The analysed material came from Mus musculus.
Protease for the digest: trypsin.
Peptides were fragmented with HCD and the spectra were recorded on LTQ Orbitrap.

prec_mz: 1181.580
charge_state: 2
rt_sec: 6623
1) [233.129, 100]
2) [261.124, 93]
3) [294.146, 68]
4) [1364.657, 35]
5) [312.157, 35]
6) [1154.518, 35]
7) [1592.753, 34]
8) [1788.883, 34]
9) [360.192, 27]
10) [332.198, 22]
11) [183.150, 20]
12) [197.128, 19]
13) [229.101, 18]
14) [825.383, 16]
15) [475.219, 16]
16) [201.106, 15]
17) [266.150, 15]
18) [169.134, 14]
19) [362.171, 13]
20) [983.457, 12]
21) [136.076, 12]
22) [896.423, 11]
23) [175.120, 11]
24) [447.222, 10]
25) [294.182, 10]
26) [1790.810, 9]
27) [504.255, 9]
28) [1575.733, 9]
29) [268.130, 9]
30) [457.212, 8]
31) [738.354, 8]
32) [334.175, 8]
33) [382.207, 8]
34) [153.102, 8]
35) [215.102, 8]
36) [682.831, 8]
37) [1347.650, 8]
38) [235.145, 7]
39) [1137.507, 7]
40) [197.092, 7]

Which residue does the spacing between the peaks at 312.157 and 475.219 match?
It works out to 163.062, which fits tyrosine (Y) (residue mass 163.063).

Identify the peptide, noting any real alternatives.
[Acetyl]-ATPYVPVPMPIGNSASSFTNNR (very strong, 99%)

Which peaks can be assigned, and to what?
136.08  imm. Y
169.13  VP-CO internal
175.12  y1
197.09  b2-H2O
197.13  VP internal
201.11  PM-CO internal
215.10  b2
229.10  PM internal
233.13  PY-CO internal
261.12  PY internal
294.15  b3-H2O
294.18  PVP internal
312.16  b3
360.19  PYV internal
362.17  TPY internal
382.21  PIGN internal
447.22  a4
457.21  b4-H2O
475.22  b4
504.26  y4
682.83  y13^2+
738.35  y6
825.38  y7
896.42  y8
983.46  y9
1137.51  y11-NH3
1154.52  y11
1364.66  y13
1575.73  y15-NH3
1592.75  y15
1788.88  y17

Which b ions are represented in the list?
b2, b3 and b4.